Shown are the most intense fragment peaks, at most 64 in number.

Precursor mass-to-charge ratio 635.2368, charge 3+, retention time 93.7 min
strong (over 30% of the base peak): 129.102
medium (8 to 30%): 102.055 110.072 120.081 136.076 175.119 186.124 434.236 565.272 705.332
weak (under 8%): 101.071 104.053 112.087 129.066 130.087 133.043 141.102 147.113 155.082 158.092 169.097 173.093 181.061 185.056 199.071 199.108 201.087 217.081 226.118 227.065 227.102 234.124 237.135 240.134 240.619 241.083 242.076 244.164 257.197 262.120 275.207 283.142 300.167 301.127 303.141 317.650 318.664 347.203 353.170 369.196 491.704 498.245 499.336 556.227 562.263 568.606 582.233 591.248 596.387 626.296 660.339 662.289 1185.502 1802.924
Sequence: GKNFDEES(+79.97)NAS(+79.97)MSTAR, 0.99
Mods: phosphorylation on S8 and phosphorylation on S11; Theoretical neutral mass: 1902.6856 Da; Precursor error: +1.5 ppm; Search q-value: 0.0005; Protein: Chromodomain-helicase-DNA-binding protein 7 (CHD7, Q9P2D1); Position in protein: 2265-2280
Assignments:
  175.12 y_1
  347.20 y_3
  434.24 y_4
  565.27 y_5
  283.14 y_5^2
  186.12 b_2
  300.17 b_3
  562.26 b_5
  158.09 y_1-NH3
  317.65 y_6-H3PO4^2
  705.33 y_7-H3PO4
  353.17 y_7-H3PO4^2
  169.10 b_2-NH3
  102.06 E immonium
  104.05 M immonium
  112.09 R-NH3 immonium
  120.08 F immonium

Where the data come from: The sample material stems from Homo sapiens. The sample: health: multiple myeloma; strain: AMO-1; extract: phosphopeptide enrichment (Fe3+-IMAC). Protein digestion was performed with trypsin. Instrument: Q Exactive Plus, HCD.